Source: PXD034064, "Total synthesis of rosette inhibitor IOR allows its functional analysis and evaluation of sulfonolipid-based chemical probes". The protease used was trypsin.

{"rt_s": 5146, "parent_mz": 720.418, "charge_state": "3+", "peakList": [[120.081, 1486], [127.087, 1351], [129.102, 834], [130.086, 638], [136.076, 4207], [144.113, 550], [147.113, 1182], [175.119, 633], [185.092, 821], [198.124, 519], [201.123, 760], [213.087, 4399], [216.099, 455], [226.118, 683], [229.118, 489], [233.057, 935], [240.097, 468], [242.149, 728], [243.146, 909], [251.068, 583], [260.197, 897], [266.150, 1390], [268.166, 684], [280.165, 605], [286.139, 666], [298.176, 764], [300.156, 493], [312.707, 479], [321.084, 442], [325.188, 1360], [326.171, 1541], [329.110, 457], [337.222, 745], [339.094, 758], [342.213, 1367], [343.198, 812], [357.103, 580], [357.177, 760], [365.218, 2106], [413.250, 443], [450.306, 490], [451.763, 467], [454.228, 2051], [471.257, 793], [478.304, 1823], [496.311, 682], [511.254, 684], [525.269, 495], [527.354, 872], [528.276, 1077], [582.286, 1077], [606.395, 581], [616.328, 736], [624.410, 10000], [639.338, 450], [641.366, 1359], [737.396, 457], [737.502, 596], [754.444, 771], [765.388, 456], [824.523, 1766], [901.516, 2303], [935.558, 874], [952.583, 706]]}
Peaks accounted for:
- y1-H2O+, 129.102
- y1-NH3+, 130.086
- a1+, 144.113
- y1+, 147.113
- b4-H2O++, 198.124
- b2-NH3+, 226.118
- int. AVA, 242.149
- b2+, 243.146
- y2+, 260.197
- int. PPA, 266.150
- int. PAV, 268.166
- int. SLP-H2O, 280.165
- int. VAD, 286.139
- int. SLP, 298.176
- int. ADI, 300.156
- y6++, 312.707
- b3-NH3+, 325.188
- int. IPD, 326.171
- b3+, 342.213
- int. DLQ, 357.177
- int. PPAV, 365.218
- b4+, 413.250
- int. PDLQ, 454.228
- int. PPAVI, 478.304
- b5-NH3+, 511.254
- y5+, 527.354
- b5+, 528.276
- int. PDLQQ, 582.286
- y6+, 624.410
- b6+, 641.366
- b7+, 754.444
- y8+, 824.523
- y9-NH3+, 935.558
- y9+, 952.583
What it could be:
- K(carb)AVADIIPDLQQSLPPAVIK | 90%
Modified residues: carbamylation on K1
Matched intensity: 60%
Backbone bonds with an ion: 12 of 19
Order taken from the database: K1-A2, P8-Q11, S13-L14, P16-V18